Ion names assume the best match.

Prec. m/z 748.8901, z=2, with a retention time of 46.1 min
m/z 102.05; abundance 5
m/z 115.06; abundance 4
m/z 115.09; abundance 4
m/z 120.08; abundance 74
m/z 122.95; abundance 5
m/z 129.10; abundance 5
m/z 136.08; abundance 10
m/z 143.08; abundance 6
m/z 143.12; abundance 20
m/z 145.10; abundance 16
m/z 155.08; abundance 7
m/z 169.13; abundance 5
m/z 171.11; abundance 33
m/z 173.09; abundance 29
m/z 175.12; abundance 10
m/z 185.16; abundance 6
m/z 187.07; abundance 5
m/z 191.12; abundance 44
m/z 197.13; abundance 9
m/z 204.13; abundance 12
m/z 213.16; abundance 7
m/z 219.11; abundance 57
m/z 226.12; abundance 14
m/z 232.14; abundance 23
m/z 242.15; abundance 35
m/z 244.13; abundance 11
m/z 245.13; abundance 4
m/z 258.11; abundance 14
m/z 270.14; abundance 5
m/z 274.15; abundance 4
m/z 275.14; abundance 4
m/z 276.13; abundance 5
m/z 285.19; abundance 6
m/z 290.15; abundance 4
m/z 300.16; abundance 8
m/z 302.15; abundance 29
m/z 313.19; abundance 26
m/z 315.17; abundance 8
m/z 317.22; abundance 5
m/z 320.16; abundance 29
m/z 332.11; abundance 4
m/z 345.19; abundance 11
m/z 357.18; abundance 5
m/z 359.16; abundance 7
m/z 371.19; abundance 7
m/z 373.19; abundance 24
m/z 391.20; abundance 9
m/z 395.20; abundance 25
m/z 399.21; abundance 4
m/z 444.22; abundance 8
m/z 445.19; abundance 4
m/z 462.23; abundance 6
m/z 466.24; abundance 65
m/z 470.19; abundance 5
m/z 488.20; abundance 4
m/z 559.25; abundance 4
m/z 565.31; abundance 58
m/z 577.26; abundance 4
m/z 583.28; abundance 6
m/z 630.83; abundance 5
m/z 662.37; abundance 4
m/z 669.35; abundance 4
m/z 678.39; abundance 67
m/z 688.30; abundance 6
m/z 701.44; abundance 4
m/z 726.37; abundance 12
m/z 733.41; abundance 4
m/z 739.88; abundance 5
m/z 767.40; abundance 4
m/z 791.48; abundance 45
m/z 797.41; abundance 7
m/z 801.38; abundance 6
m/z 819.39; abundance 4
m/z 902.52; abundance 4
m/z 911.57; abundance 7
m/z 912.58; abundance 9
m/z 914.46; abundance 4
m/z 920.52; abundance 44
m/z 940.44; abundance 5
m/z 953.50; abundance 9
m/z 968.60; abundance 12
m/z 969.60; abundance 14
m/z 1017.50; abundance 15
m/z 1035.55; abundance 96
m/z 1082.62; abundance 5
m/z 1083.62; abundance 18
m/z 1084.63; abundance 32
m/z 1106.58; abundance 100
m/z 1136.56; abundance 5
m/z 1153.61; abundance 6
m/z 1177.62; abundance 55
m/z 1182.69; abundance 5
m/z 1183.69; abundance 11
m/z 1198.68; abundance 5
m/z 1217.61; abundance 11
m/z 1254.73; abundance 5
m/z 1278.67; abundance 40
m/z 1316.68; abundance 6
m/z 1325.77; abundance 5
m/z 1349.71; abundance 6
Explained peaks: y(10) 1106.58, y(9) 1035.55, immonium F 120.08, y(6) 678.39, y(4) 466.24, y(5) 565.31, b(2) 219.11, y(11) 1177.62, y(7) 791.48, y(8) 920.52, a(2) 191.12, y(12) 1278.67, int VA 171.11, b(3) 320.16, int AT 173.09, b(3)-H2O 302.15, y(3) 395.20, b(4)-H2O 373.19, y(2) 232.14, int VA-CO 143.12, int AT-CO 145.10, int ATA-H2O 226.12, int AAD 258.11, int ATA 244.13, immonium Y 136.08, y(1) 175.12, b(4) 391.20, int ATAA 315.17, b(5)-H2O 444.22, int TAAD 359.16, int LV 213.16, int AT-H2O 155.08, int LV-CO 185.16, b(5) 462.23, b(8)-H2O 801.38, b(7)-H2O 688.30, y(13) 1349.71, int AA 143.08, immonium E 102.05, int AD 187.07, y(12)-H2O²⁺ 630.83, precursor-H2O²⁺ 739.88, b(6)-H2O 559.25, b(9)-H2O 914.46, b(6) 577.26, b(8) 819.39, int AA-CO 115.09, y(8)-H2O 902.52
Matches: {"FATAADELLVAYGR": "high"}
Formula: C68H105N17O21 | Calculated mass: 1495.7671 Da | Error: -1.0 ppm | Explained intensity: 73% | Bond coverage: 13 of 13 | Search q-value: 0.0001 | Neutral mass: 1495.766 Da | Order taken from the database: none

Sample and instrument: Proteins were proteolysed with trypsin. How were the spectra acquired? On Orbitrap Exploris 480, using HCD.